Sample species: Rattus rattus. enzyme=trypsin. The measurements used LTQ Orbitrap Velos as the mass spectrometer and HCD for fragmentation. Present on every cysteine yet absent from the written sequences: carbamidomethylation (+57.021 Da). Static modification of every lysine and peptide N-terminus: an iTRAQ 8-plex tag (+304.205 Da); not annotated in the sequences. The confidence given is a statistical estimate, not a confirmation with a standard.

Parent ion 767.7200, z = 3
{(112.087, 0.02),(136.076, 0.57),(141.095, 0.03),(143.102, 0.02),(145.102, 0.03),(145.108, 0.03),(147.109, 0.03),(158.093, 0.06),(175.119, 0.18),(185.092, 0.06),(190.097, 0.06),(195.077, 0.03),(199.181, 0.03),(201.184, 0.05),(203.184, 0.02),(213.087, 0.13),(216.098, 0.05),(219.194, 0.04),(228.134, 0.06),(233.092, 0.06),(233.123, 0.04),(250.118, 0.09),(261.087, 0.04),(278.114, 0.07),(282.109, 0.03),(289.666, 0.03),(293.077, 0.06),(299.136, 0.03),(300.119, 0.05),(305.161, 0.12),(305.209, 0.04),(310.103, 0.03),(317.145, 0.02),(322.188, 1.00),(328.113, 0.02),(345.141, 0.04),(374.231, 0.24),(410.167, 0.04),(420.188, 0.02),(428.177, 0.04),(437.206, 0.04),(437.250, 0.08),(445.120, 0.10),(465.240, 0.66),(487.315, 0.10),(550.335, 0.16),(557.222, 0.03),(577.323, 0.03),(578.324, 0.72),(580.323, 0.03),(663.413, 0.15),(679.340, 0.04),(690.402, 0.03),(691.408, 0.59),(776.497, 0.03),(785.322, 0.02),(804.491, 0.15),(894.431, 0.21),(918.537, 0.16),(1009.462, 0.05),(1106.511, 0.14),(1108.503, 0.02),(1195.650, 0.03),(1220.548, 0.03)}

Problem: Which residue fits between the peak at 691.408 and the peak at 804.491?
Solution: The separation is 113.083, consistent with leucine or isoleucine (L/I) at residue mass 113.084.

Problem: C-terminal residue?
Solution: Arginine [R].

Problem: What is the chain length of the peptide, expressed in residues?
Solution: 16 residues in total.

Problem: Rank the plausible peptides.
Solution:
  CLLINYNPDSQELDFR [99%]

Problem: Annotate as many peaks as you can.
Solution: 175.119 y1 | 322.188 y2 | 437.206 y3 | 679.340 y5 | 894.431 y7 | 1009.462 y8 | 1106.511 y9 | 1220.548 y10 | 465.240 b1 | 578.324 b2 | 691.408 b3 | 804.491 b4 | 918.537 b5 | 1195.650 b7 | 158.093 y1-NH3 | 305.161 y2-NH3 | 420.188 y3-NH3 | 437.250 a1 | 550.335 a2 | 663.413 a3 | 776.497 a4 | 185.092 internal PD-CO | 213.087 internal PD | 216.098 internal SQ | 228.134 internal IN | 250.118 internal NY-CO | 278.114 internal NY | 282.109 internal PDS-H2O | 300.119 internal PDS | 345.141 internal SQE | 428.177 internal PDSQ | 557.222 internal PDSQE | 112.087 immonium R-NH3 | 136.076 immonium Y | 305.209 whole tag